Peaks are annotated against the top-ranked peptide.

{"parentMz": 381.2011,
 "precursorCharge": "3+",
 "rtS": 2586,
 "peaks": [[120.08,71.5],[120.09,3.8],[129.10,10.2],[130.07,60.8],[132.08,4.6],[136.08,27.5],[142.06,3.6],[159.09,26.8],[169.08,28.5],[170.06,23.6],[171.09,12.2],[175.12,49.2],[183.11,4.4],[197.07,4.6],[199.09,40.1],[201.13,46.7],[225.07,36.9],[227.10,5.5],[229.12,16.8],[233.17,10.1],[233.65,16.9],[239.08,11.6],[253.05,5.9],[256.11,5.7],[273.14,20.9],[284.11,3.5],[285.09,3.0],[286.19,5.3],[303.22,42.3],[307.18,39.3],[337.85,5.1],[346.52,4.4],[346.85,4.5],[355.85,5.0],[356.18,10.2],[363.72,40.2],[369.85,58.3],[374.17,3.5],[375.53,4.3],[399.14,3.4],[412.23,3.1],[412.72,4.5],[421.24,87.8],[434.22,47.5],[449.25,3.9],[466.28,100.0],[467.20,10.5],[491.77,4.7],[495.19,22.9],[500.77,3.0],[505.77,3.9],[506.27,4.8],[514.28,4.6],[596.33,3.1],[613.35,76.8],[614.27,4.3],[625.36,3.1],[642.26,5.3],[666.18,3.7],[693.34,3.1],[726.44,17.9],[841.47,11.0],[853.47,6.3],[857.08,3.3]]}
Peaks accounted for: 120.08: F immonium; 136.08: Y immonium; 159.09: W immonium; 175.12: y1; 201.13: internal DL-28; 229.12: internal DL; 233.65: y3^2+; 273.14: a2; 284.11: b2-17; 286.19: y2-17; 303.22: y2; 307.18: y4^2+; 363.72: y5^2+; 375.53: precursor-17^3+; 399.14: b3-17; 412.23: y6-18^2+; 412.72: y6-17^2+; 421.24: y6^2+; 449.25: y3-17; 466.28: y3; 505.77: y7-17^2+; 506.27: y7-17^2+ iso1; 514.28: y7^2+; 596.33: y4-17; 613.35: y4; 726.44: y5; 841.47: y6
Best candidate: NWDLFYKR
How sure: 0.99
Elemental formula: C55H76N14O13; Calculated mass: 1140.5716 Da; Precursor mass error: +8.6 ppm; Cleavages seen: 7 of 7; Organism: Homo sapiens; Stretches of unproven order: none

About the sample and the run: Source species: Homo sapiens. The proteins underwent trypsin digestion. Which fragmentation method? HCD.